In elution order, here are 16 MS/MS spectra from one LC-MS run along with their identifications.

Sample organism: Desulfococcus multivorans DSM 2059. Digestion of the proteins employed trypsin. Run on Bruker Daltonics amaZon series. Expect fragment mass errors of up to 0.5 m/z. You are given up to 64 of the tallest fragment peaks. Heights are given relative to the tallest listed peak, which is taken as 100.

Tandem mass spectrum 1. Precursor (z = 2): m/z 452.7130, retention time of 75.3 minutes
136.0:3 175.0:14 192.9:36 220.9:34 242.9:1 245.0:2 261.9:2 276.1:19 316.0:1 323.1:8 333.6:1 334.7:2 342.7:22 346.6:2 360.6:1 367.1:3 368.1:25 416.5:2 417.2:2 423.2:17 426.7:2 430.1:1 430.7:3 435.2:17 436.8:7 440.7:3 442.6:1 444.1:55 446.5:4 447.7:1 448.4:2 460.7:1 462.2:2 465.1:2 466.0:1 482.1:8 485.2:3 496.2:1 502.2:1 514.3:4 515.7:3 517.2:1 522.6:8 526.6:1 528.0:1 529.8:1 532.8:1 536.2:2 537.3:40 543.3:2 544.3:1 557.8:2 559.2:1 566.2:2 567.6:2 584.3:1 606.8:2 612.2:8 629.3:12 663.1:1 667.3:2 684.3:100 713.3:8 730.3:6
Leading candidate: GYFNFTR 98%
Chemical formula: C43H57N11O11
Theoretical neutral mass: 903.4239 Da
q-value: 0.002
Precursor neutral mass: 903.411 Da
Annotated peaks:
immonium Y: 136.0
y1: 175.0
a2: 192.9
b2: 220.9
y2: 276.1
y5++: 342.7
b3: 368.1
y3: 423.2
prec-H2O++: 444.1
b4-NH3: 465.1
b4: 482.1
y4: 537.3
b5-NH3: 612.2
b5: 629.3
y5-NH3: 667.3
y5: 684.3
b6-NH3: 713.3
b6: 730.3

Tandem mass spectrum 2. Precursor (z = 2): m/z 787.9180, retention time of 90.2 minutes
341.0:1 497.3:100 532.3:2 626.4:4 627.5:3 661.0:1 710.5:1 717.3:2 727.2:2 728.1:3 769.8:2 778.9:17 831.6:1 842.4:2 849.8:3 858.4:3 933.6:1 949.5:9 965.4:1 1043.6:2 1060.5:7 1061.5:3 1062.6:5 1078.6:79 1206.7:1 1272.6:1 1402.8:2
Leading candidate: AALIYGQMTEPPGAR 99%
Chemical formula: C69H111N19O21S
Theoretical neutral mass: 1573.7923 Da
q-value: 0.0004
Precursor neutral mass: 1573.821 Da
Annotated peaks:
y5: 497.3
b5: 532.3
y6: 626.4
b7: 717.3
y7: 727.2
prec-H2O++: 778.9
y8: 858.4
b9: 949.5
b10-H2O: 1060.5
b10: 1078.6
b12: 1272.6

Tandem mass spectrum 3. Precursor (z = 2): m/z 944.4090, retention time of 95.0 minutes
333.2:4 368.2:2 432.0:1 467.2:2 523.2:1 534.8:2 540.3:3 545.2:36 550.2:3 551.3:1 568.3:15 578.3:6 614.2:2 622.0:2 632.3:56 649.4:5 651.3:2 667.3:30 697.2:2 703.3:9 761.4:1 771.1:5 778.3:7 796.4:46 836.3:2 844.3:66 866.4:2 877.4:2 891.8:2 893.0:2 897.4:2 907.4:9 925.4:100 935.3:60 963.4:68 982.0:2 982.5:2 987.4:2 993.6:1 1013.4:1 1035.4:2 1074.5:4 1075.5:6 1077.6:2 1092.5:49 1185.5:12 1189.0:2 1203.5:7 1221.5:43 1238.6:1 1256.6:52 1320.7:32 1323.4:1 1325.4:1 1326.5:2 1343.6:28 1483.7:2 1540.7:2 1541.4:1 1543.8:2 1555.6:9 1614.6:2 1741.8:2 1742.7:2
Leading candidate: AEFGYVEEPYASPDGEK 99%
Chemical formula: C85H118N18O31
Theoretical neutral mass: 1886.8210 Da
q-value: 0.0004
Precursor neutral mass: 1886.803 Da
Annotated peaks:
y3: 333.2
a5: 540.3
y5: 545.2
b5-H2O: 550.2
b5: 568.3
y6: 632.3
b6-H2O: 649.4
b6: 667.3
y7: 703.3
y14++: 771.1
b7-H2O: 778.3
b7: 796.4
y15++: 844.3
b8-H2O: 907.4
b8: 925.4
prec-H2O++: 935.3
y9: 963.4
y10-H2O: 1074.5
y10-NH3: 1075.5
y10: 1092.5
b10: 1185.5
y11-H2O: 1203.5
y11: 1221.5
b11: 1256.6
y12: 1320.7
b12-NH3: 1326.5
b12: 1343.6
b14: 1555.6
b16: 1741.8
b16 M+1: 1742.7

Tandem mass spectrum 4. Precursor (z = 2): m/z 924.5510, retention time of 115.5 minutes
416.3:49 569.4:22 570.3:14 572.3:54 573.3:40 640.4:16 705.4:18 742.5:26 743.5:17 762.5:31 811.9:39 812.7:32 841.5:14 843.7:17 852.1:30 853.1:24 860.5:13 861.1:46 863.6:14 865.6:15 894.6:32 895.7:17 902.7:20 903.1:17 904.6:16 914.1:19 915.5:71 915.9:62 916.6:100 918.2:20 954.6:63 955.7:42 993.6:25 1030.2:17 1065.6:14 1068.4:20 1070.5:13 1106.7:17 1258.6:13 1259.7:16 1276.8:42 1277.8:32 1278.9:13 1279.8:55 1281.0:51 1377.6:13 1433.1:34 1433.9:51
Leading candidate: ILVNEPVEIVGIRPTAK 99%
Chemical formula: C84H146N22O24
Theoretical neutral mass: 1847.0880 Da
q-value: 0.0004
Precursor neutral mass: 1847.087 Da
Annotated peaks:
y4: 416.3
b5: 569.4
y5: 572.3
y12++: 640.4
y13++: 705.4
y7: 742.5
y15++: 811.9
y8: 841.5
b8: 894.6
b8 M+1: 895.7
prec-H2O++: 915.5
y9: 954.6
y9 M+1: 955.7
y10-H2O: 1065.6
b10: 1106.7
b12: 1276.8
b12 M+1: 1277.8
y12: 1279.8
y12 M+1: 1281.0

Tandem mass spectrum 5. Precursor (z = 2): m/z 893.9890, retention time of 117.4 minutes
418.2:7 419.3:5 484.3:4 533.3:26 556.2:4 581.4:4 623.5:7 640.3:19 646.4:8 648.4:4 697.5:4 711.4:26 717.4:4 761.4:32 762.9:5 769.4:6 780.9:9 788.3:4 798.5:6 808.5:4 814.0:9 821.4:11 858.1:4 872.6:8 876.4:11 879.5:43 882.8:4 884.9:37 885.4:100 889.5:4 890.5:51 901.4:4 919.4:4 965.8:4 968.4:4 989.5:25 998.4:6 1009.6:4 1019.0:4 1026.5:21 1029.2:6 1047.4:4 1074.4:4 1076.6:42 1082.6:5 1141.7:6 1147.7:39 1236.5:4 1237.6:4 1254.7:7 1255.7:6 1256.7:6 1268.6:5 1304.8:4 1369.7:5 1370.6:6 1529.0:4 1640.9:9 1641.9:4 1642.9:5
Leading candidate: LLQEGVASVEDIDTAVK 99%
Chemical formula: C77H131N19O29
Theoretical neutral mass: 1785.9360 Da
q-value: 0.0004
Precursor neutral mass: 1785.963 Da
Annotated peaks:
y4: 418.2
b4: 484.3
y5: 533.3
b6-NH3: 623.5
b6: 640.3
y6: 646.4
b7: 711.4
y7: 761.4
y15++: 780.9
b8: 798.5
y8-H2O: 872.6
b9-H2O: 879.5
prec-H2O++: 885.4
y8: 890.5
y9: 989.5
b10-NH3: 1009.6
b10: 1026.5
y10: 1076.6
b11: 1141.7
y11: 1147.7
b12-NH3: 1237.6
b12: 1254.7
b12 M+1: 1255.7
b13: 1369.7
b16: 1640.9
b16 M+1: 1641.9

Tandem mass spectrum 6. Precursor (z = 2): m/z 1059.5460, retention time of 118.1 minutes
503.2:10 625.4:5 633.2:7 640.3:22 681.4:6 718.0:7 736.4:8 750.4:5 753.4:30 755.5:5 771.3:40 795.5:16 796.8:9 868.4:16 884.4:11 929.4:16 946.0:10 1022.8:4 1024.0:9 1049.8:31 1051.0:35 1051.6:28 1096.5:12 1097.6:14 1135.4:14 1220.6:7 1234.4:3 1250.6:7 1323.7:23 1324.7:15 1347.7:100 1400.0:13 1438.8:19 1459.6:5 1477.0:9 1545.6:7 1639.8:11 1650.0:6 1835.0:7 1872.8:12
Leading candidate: INEITAEPEVGAVYEGTVVK 90%
Chemical formula: C94H152N22O33
Theoretical neutral mass: 2117.0892 Da
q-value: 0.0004
Precursor neutral mass: 2117.077 Da
Annotated peaks:
y5: 503.2
b6-NH3: 625.4
b7-H2O: 753.4
b7: 771.3
y7: 795.5
b8: 868.4
y18++: 946.0
prec-H2O++: 1051.0
b10: 1096.5
b11-H2O: 1135.4
y12: 1250.6
b13: 1323.7
b13 M+1: 1324.7
y13: 1347.7
y14-NH3: 1459.6
y14: 1477.0
b18: 1872.8

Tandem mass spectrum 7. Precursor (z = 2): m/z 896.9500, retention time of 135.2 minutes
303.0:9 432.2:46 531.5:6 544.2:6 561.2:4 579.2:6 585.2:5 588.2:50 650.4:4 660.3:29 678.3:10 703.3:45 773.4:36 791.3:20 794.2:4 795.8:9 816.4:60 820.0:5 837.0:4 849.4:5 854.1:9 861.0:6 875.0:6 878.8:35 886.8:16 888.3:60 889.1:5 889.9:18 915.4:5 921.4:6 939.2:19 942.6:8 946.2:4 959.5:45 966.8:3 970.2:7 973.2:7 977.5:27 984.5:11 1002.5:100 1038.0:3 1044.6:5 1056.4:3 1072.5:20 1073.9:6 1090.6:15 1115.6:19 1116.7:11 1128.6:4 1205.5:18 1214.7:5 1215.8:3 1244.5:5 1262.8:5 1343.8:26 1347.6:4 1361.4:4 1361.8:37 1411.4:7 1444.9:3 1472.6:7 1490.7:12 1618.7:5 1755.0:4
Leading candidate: EGYTQVLWLDGVEQR 99%
Chemical formula: C80H121N21O26
Theoretical neutral mass: 1791.8792 Da
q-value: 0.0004
Precursor neutral mass: 1791.885 Da
Annotated peaks:
y2: 303.0
y3: 432.2
b5-H2O: 561.2
b5: 579.2
y5: 588.2
a6: 650.4
b6-H2O: 660.3
b6: 678.3
y6: 703.3
b7-H2O: 773.4
b7: 791.3
y7: 816.4
prec-H2O++: 888.3
b8-H2O: 959.5
b8: 977.5
y8-H2O: 984.5
y8: 1002.5
b9-H2O: 1072.5
b9: 1090.6
y9: 1115.6
y9 M+1: 1116.7
b10: 1205.5
y10: 1214.7
y10 M+1: 1215.8
b11-H2O: 1244.5
b12-H2O: 1343.8
b12: 1361.8
b13-H2O: 1472.6
b13: 1490.7
b14: 1618.7

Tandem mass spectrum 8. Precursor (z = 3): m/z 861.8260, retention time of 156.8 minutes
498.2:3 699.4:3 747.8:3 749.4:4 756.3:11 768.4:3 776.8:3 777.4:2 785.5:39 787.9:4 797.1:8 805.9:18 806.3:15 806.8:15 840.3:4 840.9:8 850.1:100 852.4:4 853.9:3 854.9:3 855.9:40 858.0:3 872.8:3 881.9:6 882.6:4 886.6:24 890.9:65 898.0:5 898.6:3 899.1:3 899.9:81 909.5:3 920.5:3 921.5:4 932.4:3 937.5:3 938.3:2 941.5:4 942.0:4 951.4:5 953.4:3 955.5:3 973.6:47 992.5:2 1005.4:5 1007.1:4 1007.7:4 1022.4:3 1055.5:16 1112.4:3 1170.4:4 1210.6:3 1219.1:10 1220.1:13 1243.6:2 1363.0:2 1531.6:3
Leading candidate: ITAGDIMSPKPITADVSTPLTDIVK 90%
Chemical formula: C114H195N27O38S
Theoretical neutral mass: 2582.3877 Da
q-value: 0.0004
Precursor neutral mass: 2582.456 Da
Annotated peaks:
b15++: 756.3
y7: 785.5
b16++: 805.9
prec-H2O+++: 855.9
y8 or b9: 886.6
b18-H2O++: 890.9
y17++: 898.0
b18++: 899.9
y18++: 941.5
y9-H2O: 955.5
y9: 973.6
y19++: 1007.1
b21++ or y10-NH3: 1055.5
b24++: 1219.1

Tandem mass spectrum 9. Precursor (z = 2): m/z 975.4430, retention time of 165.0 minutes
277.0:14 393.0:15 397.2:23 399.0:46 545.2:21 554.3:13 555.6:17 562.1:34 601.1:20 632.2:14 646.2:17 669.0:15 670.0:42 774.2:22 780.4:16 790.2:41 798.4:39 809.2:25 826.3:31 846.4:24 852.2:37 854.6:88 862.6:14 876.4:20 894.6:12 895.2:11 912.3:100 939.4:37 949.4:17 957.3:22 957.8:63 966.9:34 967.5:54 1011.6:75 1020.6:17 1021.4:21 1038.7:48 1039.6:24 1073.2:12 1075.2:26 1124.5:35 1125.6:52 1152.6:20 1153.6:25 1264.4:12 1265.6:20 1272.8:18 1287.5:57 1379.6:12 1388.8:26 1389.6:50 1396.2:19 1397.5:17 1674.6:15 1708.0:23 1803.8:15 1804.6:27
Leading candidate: EIDGFTYLVNEDFMEK 99%
Chemical formula: C88H128N18O30S
Theoretical neutral mass: 1948.8764 Da
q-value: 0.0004
Precursor neutral mass: 1948.871 Da
Annotated peaks:
b4-H2O: 397.2
y4: 554.3
b5: 562.1
y5: 669.0
y6-H2O: 780.4
y6: 798.4
b7: 826.3
y14++: 854.6
y7-NH3: 895.2
y7: 912.3
b8: 939.4
prec-H2O++: 966.9
y8: 1011.6
b9-H2O: 1020.6
b9: 1038.7
b9 M+1: 1039.6
y9: 1124.5
b10: 1152.6
b11-NH3: 1264.4
y10: 1287.5
b12-NH3: 1379.6
y11: 1388.8
b14: 1674.6
b15 or y15-NH3: 1803.8

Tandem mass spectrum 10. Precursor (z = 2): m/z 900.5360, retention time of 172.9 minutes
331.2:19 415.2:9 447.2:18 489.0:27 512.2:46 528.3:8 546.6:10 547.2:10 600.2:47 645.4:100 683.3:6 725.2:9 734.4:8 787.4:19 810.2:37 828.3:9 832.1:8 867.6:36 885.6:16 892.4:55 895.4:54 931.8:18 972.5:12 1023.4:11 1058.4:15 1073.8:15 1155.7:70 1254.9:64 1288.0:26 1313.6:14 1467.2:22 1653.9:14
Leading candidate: FGEIVVPTEQIVELVK 90%
Chemical formula: C84H138N18O25
Theoretical neutral mass: 1799.0081 Da
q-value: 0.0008
Precursor neutral mass: 1799.057 Da
Annotated peaks:
b4: 447.2
b5-H2O: 528.3
b6: 645.4
y6-NH3: 683.3
y13-H2O++: 725.2
y13++: 734.4
prec-NH3++: 892.4
b9: 972.5
y10: 1155.7
y11: 1254.9
b15: 1653.9

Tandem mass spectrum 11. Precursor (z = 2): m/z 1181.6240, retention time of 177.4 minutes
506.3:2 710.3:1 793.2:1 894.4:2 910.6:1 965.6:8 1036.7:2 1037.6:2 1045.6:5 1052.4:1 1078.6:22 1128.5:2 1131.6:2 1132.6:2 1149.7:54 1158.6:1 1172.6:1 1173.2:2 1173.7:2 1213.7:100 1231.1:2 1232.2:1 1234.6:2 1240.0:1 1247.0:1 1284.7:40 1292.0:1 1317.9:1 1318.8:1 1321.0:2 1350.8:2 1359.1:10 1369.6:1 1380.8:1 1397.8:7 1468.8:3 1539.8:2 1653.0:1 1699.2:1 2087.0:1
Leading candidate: LPAAEIDLAALAPAPDLTITEEK 90%
Chemical formula: C106H176N24O36
Theoretical neutral mass: 2361.2679 Da
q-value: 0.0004
Precursor neutral mass: 2361.233 Da
Annotated peaks:
y4: 506.3
b10: 965.6
y9: 1045.6
b11: 1078.6
b12-H2O: 1131.6
b12-NH3: 1132.6
b12: 1149.7
y11: 1213.7
y12: 1284.7
b14: 1317.9
y13: 1397.8
y14: 1468.8

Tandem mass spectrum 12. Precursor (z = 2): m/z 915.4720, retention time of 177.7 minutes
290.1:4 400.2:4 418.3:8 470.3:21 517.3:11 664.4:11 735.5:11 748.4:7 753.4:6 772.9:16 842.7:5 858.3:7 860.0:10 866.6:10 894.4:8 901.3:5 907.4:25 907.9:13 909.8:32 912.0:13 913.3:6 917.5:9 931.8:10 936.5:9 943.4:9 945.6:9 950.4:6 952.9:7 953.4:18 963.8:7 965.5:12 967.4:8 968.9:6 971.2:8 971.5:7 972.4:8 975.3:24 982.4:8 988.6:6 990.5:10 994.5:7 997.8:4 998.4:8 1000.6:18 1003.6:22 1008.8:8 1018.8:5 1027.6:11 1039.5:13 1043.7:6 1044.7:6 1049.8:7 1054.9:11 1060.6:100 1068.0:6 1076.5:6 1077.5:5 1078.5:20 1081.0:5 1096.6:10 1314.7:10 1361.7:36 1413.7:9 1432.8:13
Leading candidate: NGIIAPDALTEAFVQDR 99%
Chemical formula: C80H128N22O27
Theoretical neutral mass: 1828.9319 Da
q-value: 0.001
Precursor neutral mass: 1828.929 Da
Annotated peaks:
y2: 290.1
y3-H2O: 400.2
y3: 418.3
y4: 517.3
y5 or b7-NH3: 664.4
y6: 735.5
y8: 965.5
y9 or b11-NH3: 1078.5
y12: 1361.7
y13: 1432.8

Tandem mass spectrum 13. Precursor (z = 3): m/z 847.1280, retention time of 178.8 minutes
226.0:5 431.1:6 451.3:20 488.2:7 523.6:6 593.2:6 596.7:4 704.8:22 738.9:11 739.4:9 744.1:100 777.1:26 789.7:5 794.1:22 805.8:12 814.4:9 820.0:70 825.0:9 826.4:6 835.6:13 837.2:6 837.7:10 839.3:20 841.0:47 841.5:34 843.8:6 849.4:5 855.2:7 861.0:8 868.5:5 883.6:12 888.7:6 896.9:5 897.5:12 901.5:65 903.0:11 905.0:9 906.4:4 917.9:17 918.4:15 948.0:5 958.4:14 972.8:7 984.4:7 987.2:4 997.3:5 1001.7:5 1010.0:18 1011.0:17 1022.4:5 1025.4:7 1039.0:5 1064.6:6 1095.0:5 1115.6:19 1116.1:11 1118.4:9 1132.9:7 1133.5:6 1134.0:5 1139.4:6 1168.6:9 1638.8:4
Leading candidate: [Gln->pyro-Glu]-QVVPNPWDVISEKYPVGTTIEGK 90%
Chemical formula: C117H179N27O36
Theoretical neutral mass: 2538.3006 Da
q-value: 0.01
Precursor neutral mass: 2538.362 Da
Annotated peaks:
y9++: 451.3
y13++: 704.8
b13++: 738.9
y20+++: 744.1
y21+++: 777.1
b14++: 820.0
prec-H2O+++: 841.0
y9-H2O: 883.6
y9: 901.5
b16++: 917.9
b18++: 997.3
y18++: 1010.0
y10: 1064.6
y20++: 1115.6
b21++: 1168.6
b14: 1638.8

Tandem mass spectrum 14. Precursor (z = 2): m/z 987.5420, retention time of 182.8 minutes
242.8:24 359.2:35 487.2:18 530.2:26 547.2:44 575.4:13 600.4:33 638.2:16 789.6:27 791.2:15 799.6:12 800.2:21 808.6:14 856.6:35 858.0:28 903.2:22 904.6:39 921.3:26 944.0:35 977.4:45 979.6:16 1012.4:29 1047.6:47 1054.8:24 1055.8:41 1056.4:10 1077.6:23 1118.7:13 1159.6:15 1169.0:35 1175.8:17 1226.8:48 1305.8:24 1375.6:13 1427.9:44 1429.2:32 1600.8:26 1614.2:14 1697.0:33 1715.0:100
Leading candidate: VNFADPYIVVGQAILLNK 90%
Chemical formula: C93H148N22O25
Theoretical neutral mass: 1973.0986 Da
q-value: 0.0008
Precursor neutral mass: 1973.069 Da
Annotated peaks:
y4: 487.2
b5-NH3: 530.2
b5: 547.2
y5: 600.4
y7: 799.6
y8: 856.6
y10: 1054.8
b10: 1118.7
b11: 1175.8
y13: 1427.9
b15: 1600.8

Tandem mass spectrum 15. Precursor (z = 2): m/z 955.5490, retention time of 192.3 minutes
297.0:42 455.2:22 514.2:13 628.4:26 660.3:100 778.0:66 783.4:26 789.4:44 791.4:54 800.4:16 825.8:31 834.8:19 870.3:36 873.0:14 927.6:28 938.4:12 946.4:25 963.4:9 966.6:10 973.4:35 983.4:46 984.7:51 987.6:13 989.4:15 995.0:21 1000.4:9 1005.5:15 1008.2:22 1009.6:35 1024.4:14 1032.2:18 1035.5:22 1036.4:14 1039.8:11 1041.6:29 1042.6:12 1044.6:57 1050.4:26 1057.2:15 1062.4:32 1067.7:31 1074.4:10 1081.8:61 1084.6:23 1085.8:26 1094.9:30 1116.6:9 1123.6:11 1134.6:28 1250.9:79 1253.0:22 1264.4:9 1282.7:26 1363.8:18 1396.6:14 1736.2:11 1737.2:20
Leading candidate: SGLAAFIPGLIEINPEIR 90%
Chemical formula: C88H144N22O25
Theoretical neutral mass: 1909.0673 Da
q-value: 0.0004
Precursor neutral mass: 1909.083 Da
Annotated peaks:
y4: 514.2
y5: 628.4
b7: 660.3
y14++: 791.4
y7: 870.3
b10: 927.6
prec-H2O++: 946.4
y8-NH3: 966.6
y8: 983.4
y11: 1250.9
b13: 1282.7
y12: 1363.8
b14: 1396.6

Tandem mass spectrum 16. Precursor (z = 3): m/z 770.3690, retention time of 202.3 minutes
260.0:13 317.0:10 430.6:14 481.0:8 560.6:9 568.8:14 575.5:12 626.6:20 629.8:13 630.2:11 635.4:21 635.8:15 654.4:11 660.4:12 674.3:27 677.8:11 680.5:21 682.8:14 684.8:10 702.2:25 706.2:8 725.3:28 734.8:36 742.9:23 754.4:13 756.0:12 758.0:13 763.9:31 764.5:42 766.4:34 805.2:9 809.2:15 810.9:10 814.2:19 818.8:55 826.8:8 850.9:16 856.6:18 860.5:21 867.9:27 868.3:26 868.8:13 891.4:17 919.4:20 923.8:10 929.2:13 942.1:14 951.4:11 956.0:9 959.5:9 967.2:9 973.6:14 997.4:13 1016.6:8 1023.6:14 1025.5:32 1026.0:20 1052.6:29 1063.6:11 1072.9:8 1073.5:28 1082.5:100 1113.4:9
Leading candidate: LAASEAFEMTPVAMWVEEGLK 90%
Chemical formula: C104H161N23O32S2
Theoretical neutral mass: 2308.1119 Da
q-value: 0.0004
Precursor neutral mass: 2308.085 Da
Annotated peaks:
y2: 260.0
y3: 317.0
y5: 575.5
y11++: 629.8
y6: 674.3
y12++: 680.5
b14++: 725.3
prec-H2O+++: 764.5
y14++: 810.9
b15++: 818.8
y7: 860.5
b16++: 867.9
y16++: 919.4
b19-H2O++: 1016.6
b19++: 1025.5
b20-H2O++: 1072.9
b20++: 1082.5